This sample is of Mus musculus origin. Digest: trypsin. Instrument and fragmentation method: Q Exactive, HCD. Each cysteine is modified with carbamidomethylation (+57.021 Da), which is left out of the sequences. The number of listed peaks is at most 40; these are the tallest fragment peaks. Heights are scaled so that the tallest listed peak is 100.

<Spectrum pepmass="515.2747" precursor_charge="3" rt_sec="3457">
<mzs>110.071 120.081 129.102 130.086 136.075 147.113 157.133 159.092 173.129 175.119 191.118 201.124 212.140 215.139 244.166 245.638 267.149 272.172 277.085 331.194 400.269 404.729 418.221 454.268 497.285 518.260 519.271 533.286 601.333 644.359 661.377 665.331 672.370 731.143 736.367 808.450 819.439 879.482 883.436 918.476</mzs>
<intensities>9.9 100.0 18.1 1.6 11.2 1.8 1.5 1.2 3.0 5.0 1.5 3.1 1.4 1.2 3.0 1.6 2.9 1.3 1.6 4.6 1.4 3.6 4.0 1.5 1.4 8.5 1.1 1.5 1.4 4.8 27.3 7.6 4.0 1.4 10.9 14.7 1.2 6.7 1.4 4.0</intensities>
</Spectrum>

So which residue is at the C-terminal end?
Lysine, symbol K.

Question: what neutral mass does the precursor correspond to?
First m/z − 1.00728, then × 3: 1542.802 Da.

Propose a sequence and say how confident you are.
KM[Oxidation]EIFAFFNRPK
Match probability: 99%

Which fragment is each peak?
F immonium = 120.08; y1-H2O = 129.10; y1-NH3 = 130.09; y1 = 147.11; b2-CH4SO = 212.14; y2 = 244.17; internal M[Oxidation]E = 277.09; y5^2+ = 331.19; y3 = 400.27; y6^2+ = 404.73; internal FNR = 418.22; b4-CH4SO = 454.27; y4-NH3 = 497.29; b4 = 518.26; b5-CH4SO = 601.33; y5-NH3 = 644.36; y5 = 661.38; b5 = 665.33; b6-CH4SO = 672.37; b6 = 736.37; y6 = 808.45; b7-CH4SO = 819.44; y7 = 879.48; b7 = 883.44

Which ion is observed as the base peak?
The peak at m/z 120.081 belongs to F immonium, i.e. the immonium ion of phenylalanine.

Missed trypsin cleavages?
1 found, after K1.

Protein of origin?
Raftlin (Rftn1, Q6A0D4), residues 278 to 289.

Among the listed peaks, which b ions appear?
b4, b5, b6 and b7.